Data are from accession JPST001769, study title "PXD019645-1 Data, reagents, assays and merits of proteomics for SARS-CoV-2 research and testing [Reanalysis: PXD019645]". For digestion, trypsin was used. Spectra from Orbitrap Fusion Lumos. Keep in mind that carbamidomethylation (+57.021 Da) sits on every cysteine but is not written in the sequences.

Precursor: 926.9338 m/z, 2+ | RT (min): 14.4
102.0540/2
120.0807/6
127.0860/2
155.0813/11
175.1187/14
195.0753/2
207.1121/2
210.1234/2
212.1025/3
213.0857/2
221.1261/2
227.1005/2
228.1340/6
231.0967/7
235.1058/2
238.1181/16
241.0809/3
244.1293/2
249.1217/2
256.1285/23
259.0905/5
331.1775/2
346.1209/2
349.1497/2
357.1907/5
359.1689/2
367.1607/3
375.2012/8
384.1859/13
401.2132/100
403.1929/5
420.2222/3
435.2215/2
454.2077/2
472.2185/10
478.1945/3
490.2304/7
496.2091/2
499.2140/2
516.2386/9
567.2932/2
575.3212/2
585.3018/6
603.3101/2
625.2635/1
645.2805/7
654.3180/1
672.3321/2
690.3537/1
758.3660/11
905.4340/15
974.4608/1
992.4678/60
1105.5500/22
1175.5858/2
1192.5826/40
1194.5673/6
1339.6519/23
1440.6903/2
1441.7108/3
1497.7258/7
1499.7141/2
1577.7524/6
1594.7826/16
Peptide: EEPGTFSISFIEDPER
P(correct): 0.99
Modified residues: none
Chemical formula: C82H121N19O30
Bonds covered: 13 of 15
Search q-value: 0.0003
Neutral mass: 1851.853 Da
Interpreted peaks: [(102.0540, "a1"), (120.0807, "imm(F)"), (127.0860, "internal-PG-CO"), (155.0813, "internal-PG"), (175.1187, "y1"), (207.1121, "internal-FS-CO"), (213.0857, "internal-DP"), (221.1261, "internal-TF-CO"), (227.1005, "internal-EP"), (231.0967, "a2"), (235.1058, "internal-FS"), (238.1181, "internal-PGT-H2O"), (241.0809, "b2-H2O"), (249.1217, "internal-TF"), (256.1285, "internal-PGT"), (259.0905, "b2"), (384.1859, "y3-NH3"), (401.2132, "y3"), (435.2215, "internal-FSIS"), (490.2304, "internal-PGTFS"), (499.2140, "y4-NH3"), (516.2386, "y4"), (603.3101, "internal-PGTFSI"), (645.2805, "y5"), (758.3660, "y6"), (905.4340, "y7"), (974.4608, "y8-H2O"), (992.4678, "y8"), (1105.5500, "y9"), (1192.5826, "y10"), (1339.6519, "y11"), (1440.6903, "y12"), (1497.7258, "y13"), (1577.7524, "y14-NH3"), (1594.7826, "y14")]